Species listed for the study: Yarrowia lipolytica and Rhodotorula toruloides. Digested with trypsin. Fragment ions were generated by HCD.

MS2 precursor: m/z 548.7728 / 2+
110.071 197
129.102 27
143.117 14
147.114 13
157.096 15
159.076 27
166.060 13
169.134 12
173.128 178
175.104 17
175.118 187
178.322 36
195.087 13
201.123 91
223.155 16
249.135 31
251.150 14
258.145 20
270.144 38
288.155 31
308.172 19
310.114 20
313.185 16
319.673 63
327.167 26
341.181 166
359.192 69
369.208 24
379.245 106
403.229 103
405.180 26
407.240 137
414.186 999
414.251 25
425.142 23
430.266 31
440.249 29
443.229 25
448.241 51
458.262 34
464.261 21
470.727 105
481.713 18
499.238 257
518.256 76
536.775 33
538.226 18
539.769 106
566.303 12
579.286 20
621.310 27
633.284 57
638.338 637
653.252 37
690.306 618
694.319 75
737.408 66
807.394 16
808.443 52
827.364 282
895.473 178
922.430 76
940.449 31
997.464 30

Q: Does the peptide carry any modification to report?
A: No modification to report.

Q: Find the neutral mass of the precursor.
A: Neutral mass = 2 × (m/z − 1.00728) = 1095.531 Da.

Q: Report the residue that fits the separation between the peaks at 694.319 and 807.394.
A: The observed gap, 113.075, agrees with the residue mass of leucine or isoleucine (L/I), 113.084.

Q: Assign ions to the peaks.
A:
y1 175.118
y3 403.229
y4 518.256
y5 633.284
y9 997.464
y9^2 499.238
b3 308.172
b5 464.261
b6 579.286
b7 694.319
b8 807.394
b9 922.430
prec-18^2 539.769
immonium H 110.071

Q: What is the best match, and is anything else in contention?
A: VHAGVDDIDR
P(correct): 90%
Runners-up: VHAVGDDIDR - 10%
These differ by one swap of neighbours.

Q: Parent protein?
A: RHTO0S02e05182g1_1 (RHTO0S_02e05182g, A0A061AHR1, Rhodotorula toruloides), residues 416 to 425 (not unique: other genes encoding it, 1).